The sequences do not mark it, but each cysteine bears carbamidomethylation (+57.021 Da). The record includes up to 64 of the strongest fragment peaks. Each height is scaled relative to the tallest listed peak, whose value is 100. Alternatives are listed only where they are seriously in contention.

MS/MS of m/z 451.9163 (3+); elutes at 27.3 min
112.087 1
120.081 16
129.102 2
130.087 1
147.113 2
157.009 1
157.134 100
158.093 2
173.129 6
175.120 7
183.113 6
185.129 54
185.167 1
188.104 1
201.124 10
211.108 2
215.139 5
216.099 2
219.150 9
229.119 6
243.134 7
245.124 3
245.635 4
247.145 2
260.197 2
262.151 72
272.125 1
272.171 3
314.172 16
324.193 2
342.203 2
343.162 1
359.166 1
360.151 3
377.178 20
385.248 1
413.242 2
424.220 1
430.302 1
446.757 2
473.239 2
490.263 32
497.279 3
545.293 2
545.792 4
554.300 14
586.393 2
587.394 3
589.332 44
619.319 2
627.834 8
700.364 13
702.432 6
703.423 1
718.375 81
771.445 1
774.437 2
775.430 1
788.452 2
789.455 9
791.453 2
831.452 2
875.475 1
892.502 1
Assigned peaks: {"112.09": "R-NH3 immonium", "120.08": "F immonium", "158.09": "y1-NH3", "175.12": "y1", "219.15": "a2", "247.15": "b2", "272.17": "y2", "446.76": "y7++", "497.28": "y8++", "545.29": "y9-H2O++", "545.79": "y9-NH3++", "554.30": "y9++", "619.32": "y10-NH3++", "627.83": "y10++", "791.45": "y6", "875.48": "y7-NH3", "892.50": "y7"}
Possible sequences:
* VFNTTSYLRPR | 90%
Molecular formula: C61H96N18O17 | Theoretical neutral mass: 1352.7201 Da | Precursor error: +5.2 ppm | Backbone bonds with an ion: 7 of 10 | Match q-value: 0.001 | Organism: Homo sapiens | Observed mass: 1352.727 Da | Residues whose order the peaks leave open: S6-R9

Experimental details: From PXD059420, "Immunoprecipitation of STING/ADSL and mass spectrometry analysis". The origin of the sample is Homo sapiens. Experimental condition: strain: BT-549; material: cells; genotype: Flag-STING expression; treatment: anti-Flag immunoprecipitation. Protease for the digest: trypsin. MS2 spectra: HCD, acquired on LTQ Orbitrap Elite.